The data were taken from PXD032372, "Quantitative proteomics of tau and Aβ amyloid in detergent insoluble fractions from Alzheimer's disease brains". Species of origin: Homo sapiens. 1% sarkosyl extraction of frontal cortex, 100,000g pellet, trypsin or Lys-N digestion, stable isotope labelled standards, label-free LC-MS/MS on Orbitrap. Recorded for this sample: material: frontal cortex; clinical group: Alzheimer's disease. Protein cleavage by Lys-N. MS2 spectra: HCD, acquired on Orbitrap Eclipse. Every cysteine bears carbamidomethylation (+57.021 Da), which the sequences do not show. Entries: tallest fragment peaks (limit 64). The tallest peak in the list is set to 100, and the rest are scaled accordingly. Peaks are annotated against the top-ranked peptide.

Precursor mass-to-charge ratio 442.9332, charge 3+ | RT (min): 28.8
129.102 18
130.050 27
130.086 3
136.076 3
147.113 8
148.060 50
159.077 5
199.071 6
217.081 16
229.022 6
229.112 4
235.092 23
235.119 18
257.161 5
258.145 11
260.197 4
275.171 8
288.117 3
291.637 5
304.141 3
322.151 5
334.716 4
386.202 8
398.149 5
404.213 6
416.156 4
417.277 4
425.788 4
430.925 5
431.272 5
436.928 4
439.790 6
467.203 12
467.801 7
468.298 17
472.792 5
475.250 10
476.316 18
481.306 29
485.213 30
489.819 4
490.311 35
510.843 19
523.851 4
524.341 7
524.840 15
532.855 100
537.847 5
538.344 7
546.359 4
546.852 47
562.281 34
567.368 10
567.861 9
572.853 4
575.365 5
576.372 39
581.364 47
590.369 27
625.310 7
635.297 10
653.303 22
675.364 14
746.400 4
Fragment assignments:
148.06 → y1+
546.85 → b9++
581.36 → b10-H2O++
490.31 → b8++
481.31 → b8-H2O++
590.37 → b10++
130.05 → y1-H2O+
235.09 → y2+
217.08 → y2-H2O+
538.34 → b9-NH3++
439.79 → b7++
431.27 → b7-NH3++
537.85 → b9-H2O++
334.72 → b5++
436.93 → parent-H2O+++
Rank 1: KRLNRPLTLSE (0.99)
PTMs: none
Chemical formula: C57H103N19O17
Calculated mass: 1325.7779 Da
Matched intensity: 37%
Bond coverage: 5 of 10
Protein: Aconitate hydratase, mitochondrial (ACO2, Q99798)
Residues: 57-67
Protein's organism: Homo sapiens